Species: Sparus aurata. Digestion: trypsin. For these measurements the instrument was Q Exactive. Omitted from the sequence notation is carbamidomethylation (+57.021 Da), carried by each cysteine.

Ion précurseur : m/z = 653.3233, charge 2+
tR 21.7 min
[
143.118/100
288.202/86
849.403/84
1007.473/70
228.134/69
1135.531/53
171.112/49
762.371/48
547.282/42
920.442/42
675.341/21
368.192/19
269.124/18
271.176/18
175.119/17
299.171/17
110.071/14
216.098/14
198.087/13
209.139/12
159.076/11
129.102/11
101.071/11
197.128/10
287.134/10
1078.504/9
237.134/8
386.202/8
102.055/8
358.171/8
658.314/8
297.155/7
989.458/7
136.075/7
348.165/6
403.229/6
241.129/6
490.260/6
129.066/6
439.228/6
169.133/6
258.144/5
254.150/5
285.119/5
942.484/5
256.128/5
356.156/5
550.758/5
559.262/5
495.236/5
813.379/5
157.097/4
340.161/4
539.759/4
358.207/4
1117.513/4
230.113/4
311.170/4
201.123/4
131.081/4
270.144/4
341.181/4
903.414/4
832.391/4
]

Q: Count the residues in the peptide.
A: Residues: 14.

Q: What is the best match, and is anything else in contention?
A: AVGASASSQGSDLR
Confidence: confident, 99%
Alternatives: none

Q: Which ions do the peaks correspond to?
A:
- y1, 175.119
- y2, 288.202
- y3, 403.229
- y4, 490.260
- y5, 547.282
- y6, 675.341
- y7, 762.371
- y8, 849.403
- y9, 920.442
- y10, 1007.473
- y11, 1078.504
- y11(2+), 539.759
- y12, 1135.531
- b2, 171.112
- b3, 228.134
- b4, 299.171
- b5, 386.202
- b11, 903.414
- y2-NH3, 271.176
- y6-NH3, 658.314
- y10-H2O, 989.458
- y10-H2O(2+), 495.236
- y12-H2O, 1117.513
- y12-H2O(2+), 559.262
- b5-H2O, 368.192
- b6-H2O, 439.228
- a2, 143.118
- a5, 358.207
- GA internal, 129.066
- VG-CO internal, 129.102
- AS-CO internal, 131.081
- VG internal, 157.097
- AS internal, 159.076
- SQ-H2O internal, 198.087
- SQ internal, 216.098
- ASA internal, 230.113
- GASA internal, 287.134
- imm Q, 101.071

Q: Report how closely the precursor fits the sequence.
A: Expected m/z 653.3233; deviation 0.0 ppm.

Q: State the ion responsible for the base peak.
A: m/z: 143.118 | Ion: a2 | Description: the first 2 residues (AV), charge 1+, minus CO

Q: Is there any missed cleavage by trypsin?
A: No.

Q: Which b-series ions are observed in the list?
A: b2, b3, b4, b5 and b11.